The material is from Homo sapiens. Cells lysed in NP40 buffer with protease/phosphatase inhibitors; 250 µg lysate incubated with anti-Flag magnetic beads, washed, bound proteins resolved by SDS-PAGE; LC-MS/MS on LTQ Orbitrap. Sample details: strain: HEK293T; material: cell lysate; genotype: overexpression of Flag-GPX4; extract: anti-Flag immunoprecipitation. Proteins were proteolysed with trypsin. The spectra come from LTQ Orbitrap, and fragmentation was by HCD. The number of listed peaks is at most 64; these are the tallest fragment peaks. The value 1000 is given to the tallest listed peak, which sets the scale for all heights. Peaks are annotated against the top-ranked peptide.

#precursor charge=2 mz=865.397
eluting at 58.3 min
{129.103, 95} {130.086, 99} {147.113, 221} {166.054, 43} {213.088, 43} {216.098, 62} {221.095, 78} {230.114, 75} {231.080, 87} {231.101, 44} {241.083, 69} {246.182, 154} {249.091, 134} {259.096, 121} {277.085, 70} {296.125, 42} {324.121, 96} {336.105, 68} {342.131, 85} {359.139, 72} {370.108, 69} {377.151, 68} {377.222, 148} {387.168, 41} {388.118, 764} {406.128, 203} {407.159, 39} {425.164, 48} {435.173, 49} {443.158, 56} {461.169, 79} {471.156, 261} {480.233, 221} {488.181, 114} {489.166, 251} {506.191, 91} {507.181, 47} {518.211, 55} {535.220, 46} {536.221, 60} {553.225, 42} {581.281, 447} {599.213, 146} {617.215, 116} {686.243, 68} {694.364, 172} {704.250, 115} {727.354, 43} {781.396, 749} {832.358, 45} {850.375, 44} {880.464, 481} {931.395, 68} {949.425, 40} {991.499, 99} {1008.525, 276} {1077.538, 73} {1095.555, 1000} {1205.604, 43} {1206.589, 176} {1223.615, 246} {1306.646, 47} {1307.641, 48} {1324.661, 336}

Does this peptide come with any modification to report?
Yes, namely oxidation on M3.

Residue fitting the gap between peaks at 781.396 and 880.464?
Difference 99.068, in line with valine (V) (residue mass 99.068).

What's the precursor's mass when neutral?
It comes to 1728.779 Da, via (m/z − 1.00728) × 2.

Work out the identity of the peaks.
129.103 [y1-H2O]; 130.086 [y1-NH3]; 147.113 [y1]; 216.098 [int. QS]; 221.095 [int. M[Oxidation]T-CO]; 230.114 [int. TQ]; 231.080 [int. M[Oxidation]T-H2O]; 231.101 [a2]; 241.083 [b2-H2O]; 246.182 [y2]; 249.091 [int. M[Oxidation]T]; 259.096 [b2]; 277.085 [int. EM[Oxidation]]; 336.105 [int. TCM]; 342.131 [b3-CH4SO]; 359.139 [int. M[Oxidation]TQ-H2O]; 377.151 [int. M[Oxidation]TQ]; 377.222 [y3]; 388.118 [b3-H2O]; 406.128 [b3]; 435.173 [int. TCMV]; 480.233 [y4]; 489.166 [b4-H2O]; 506.191 [int. EM[Oxidation]TQ]; 507.181 [b4]; 581.281 [y5]; 694.364 [y6]; 704.250 [b6-H2O]; 727.354 [y13-H2O^2]; 781.396 [y7]; 880.464 [y8]; 991.499 [y9-NH3]; 1008.525 [y9]; 1077.538 [y10-H2O]; 1095.555 [y10]; 1205.604 [y11-H2O]; 1206.589 [y11-NH3]; 1223.615 [y11]; 1306.646 [y12-H2O]; 1307.641 [y12-NH3]; 1324.661 [y12]

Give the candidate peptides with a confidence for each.
#1 EEM[Oxidation]TQSQVSITCMVK (very strong)